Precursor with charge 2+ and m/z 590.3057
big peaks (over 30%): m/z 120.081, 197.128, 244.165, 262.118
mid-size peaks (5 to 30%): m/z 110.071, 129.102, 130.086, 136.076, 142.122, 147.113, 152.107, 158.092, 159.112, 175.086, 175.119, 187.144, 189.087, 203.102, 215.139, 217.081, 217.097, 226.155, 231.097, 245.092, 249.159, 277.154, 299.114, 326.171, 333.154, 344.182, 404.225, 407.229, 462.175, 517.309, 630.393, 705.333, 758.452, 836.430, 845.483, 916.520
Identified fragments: y1 (147.11), y2 (244.17), y3 (407.23), y6 (836.43), b2 (215.14), b3 (344.18), y1-18 (129.10), y1-17 (130.09), y2-18 (226.16), b2-18 (197.13), b3-18 (326.17), a2 (187.14), imm Y (136.08)
Assignment: LTELW[Oxidation]NYPK
Estimated confidence: 70%
Could also be: another sequence or form (prob. 30%)

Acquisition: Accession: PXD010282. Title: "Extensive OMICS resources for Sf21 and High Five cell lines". Organisms in this study: Spodoptera frugiperda and Trichoplusia ni. The sample: strain: Sf21; material: cells; extract: tryptic peptides, high pH reversed-phase prefractionated; method: MaxQuant Andromeda peak list, HCD FTMS. Proteins were proteolysed with trypsin. The peak lists were processed by MaxQuant, which moves fragments of known charge to their 1+ m/z.